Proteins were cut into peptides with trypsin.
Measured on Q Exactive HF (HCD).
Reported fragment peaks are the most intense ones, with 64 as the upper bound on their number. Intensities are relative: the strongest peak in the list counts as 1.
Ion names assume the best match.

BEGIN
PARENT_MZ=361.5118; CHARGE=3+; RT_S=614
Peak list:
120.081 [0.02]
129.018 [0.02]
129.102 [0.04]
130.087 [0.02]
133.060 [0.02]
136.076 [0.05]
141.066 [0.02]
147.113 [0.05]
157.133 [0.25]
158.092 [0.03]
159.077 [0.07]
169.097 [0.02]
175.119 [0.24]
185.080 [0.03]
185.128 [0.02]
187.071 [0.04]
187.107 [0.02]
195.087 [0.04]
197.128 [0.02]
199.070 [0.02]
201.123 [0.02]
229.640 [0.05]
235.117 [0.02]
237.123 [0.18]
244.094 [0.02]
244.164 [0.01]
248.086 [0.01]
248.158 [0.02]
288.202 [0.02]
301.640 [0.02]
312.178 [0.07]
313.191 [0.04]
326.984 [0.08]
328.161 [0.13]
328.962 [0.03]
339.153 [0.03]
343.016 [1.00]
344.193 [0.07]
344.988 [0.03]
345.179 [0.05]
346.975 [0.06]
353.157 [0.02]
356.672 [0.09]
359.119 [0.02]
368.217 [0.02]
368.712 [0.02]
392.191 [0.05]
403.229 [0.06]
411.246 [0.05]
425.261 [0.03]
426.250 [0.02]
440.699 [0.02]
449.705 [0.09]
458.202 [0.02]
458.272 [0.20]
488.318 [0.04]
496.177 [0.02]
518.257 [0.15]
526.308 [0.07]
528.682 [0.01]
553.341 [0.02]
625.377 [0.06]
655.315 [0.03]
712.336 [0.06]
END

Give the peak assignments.
a2 157.13; y1-17 158.09; y1 175.12; b2 185.13; internal DAG 244.09; y5^2 328.16; y6^2 356.67; y7^2 392.19; y3 403.23; y8-18^2 440.70; y8^2 449.71; y4 518.26; y5 655.32; y6 712.34

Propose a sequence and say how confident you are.
AIDAGHDLDR, firm